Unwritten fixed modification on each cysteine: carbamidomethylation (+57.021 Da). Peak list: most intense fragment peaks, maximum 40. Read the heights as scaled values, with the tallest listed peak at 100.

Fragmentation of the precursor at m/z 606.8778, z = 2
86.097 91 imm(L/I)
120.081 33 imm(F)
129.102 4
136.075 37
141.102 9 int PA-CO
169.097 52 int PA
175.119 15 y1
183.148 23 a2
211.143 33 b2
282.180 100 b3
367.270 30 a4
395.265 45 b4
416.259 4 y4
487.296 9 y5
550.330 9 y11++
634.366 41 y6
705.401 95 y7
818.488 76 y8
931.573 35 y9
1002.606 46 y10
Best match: LPALLAFAGIAR
Reliability: 0.99
Mods: none | Chemical formula: C58H97N15O13 | Calculated monoisotopic mass: 1211.7390 Da | Protein: Esterase (PP_4916, Q88DB1) | Protein positions: 180-191 | Species: Pseudomonas putida | Precursor neutral mass: 1211.741 Da | Stretches of unproven order: G9-A11

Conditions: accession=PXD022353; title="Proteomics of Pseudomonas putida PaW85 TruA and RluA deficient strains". The sample under study is from Pseudomonas putida KT2440. Recorded for this sample: strain: PaW85 (KT2440 isogenic); material: whole cells; genotype: wild type; medium: M9 glucose + casamino acids; time: mid-log phase. The peptides result from digestion with trypsin. Acquisition instrument: LTQ Orbitrap XL.